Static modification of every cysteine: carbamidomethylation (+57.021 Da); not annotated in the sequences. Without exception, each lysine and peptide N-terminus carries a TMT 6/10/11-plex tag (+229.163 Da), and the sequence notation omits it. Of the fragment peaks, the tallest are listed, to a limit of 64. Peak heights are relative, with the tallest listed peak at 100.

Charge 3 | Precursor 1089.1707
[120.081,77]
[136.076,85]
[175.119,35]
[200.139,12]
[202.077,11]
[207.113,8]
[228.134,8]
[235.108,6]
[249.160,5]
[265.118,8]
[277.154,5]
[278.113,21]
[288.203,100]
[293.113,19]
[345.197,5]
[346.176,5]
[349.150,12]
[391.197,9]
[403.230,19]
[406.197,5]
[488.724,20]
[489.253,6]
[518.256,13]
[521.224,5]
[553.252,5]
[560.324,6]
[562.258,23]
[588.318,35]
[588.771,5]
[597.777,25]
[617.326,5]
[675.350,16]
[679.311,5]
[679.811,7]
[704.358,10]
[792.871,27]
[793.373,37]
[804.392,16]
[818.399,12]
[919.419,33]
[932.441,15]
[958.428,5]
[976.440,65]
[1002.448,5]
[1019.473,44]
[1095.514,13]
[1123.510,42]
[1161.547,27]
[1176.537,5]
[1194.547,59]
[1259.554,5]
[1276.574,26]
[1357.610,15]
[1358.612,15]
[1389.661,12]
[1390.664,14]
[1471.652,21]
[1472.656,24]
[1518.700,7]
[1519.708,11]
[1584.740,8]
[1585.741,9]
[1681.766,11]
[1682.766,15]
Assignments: 120.081 immonium F, 136.076 immonium Y, 175.119 y1, 200.139 NI-CO internal, 207.113 AY-CO internal, 228.134 NI internal, 235.108 AY internal, 249.160 IY-CO internal, 265.118 YE-CO internal, 277.154 IY internal, 278.113 YN internal, 288.203 y2, 293.113 YE internal, 345.197 b1, 349.150 AYN internal, 391.197 YNI internal, 403.230 y3, 406.197 IYE internal, 489.253 b3, 518.256 y4, 521.224 YELD internal, 560.324 a4, 588.318 b4, 617.326 y5, 675.350 b5, 704.358 y6, 804.392 b6, 818.399 y7, 919.419 b7, 932.441 y8, 958.428 b8-H2O, 976.440 b8, 1002.448 y9-NH3, 1019.473 y9, 1095.514 a9, 1123.510 b9, 1161.547 y11, 1176.537 b10-H2O, 1194.547 b10, 1259.554 y12-NH3, 1276.574 y12, 1357.610 b11, 1358.612 b11 isotope, 1389.661 y13, 1390.664 y13 isotope, 1471.652 b12, 1472.656 b12 isotope, 1518.700 y14, 1519.708 y14 isotope, 1584.740 b13, 1585.741 b13 isotope, 1681.766 y15, 1682.766 y15 isotope
Interpretation: DGSVSEDGFAYNIYELDAASNNSVDDIR
Assignment confidence: 0.99
Modifications: only the fixed ones
Molecular formula: C136[13C]4H210N35[15N]O54
Calculated monoisotopic mass: 3264.4898 Da
Mass error: +0.2 ppm
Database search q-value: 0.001
Observed mass: 3264.490 Da

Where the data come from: Origin (species): Chryseobacterium sp. P567. The sample: strain: WX1; material: cells; time: 24 h; medium: doxycycline degradation medium. Cleavage enzyme: trypsin. Fragmentation: HCD; instrument: Orbitrap Exploris 480.